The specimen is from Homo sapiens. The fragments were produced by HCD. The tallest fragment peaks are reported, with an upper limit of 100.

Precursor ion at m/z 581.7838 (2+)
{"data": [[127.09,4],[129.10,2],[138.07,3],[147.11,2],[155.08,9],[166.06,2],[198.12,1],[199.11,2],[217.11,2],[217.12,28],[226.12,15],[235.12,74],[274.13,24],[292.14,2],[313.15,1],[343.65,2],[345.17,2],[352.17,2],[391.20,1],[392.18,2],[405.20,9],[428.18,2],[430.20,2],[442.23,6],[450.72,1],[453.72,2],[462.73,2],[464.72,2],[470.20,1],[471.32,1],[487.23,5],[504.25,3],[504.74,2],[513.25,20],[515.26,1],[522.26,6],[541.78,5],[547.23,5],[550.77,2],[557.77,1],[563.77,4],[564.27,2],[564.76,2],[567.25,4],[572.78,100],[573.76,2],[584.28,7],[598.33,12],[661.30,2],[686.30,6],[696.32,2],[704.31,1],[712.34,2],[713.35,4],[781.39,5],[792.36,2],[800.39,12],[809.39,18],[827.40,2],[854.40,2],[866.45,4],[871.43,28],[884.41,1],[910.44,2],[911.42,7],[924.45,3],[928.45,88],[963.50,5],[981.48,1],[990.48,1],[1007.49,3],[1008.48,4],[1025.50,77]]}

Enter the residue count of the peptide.
11 amino acid residues.

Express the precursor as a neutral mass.
Neutral mass: 1161.553 Da; formula: (m/z − 1.00728) × 2.

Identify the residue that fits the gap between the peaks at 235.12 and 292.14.
Here the gap is 57.02, a match for glycine (G) with its residue mass of 57.02.

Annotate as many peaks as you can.
217.12 = y(2) | 442.23 = y(4) | 598.33 = y(5) | 713.35 = y(6) | 800.39 = y(7) | 871.43 = y(8) | 928.45 = y(9) | 1025.50 = y(10) | 513.25 = y(10) 2+ | 235.12 = b(2) | 292.14 = b(3) | 522.26 = b(10) 2+ | 199.11 = y(2)-H2O | 696.32 = y(6)-NH3 | 854.40 = y(8)-NH3 | 910.44 = y(9)-H2O | 911.42 = y(9)-NH3 | 1007.49 = y(10)-H2O | 1008.48 = y(10)-NH3 | 504.25 = y(10)-H2O 2+ | 504.74 = y(10)-NH3 2+ | 217.11 = b(2)-H2O | 274.13 = b(3)-H2O | 345.17 = b(4)-H2O | 547.23 = b(6)-H2O | 704.31 = b(7)-NH3 | 352.17 = b(7)-H2O 2+ | 572.78 = p-H2O 2+ | 127.09 = internal-PG-CO | 155.08 = internal-PG | 198.12 = internal-PQ-CO | 226.12 = internal-PQ | 313.15 = internal-PGAS | 428.18 = internal-PGASD | 430.20 = internal-ASDR | 584.28 = internal-PGASDR

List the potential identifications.
#1 HPGASDRPQPT (0.99)

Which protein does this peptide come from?
Pleiotropic regulator 1 (PLRG1, O43660), residues 150 to 160.

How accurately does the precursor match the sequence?
That is an error of +0.3 ppm, since the calculated m/z is 581.7836.

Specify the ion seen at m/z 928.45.
For m/z 928.45, the assignment is y(9): the last 9 residues (GASDRPQPT), charge 1+.

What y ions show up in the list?
y2, y4, y5, y6, y7, y8, y9 and y10.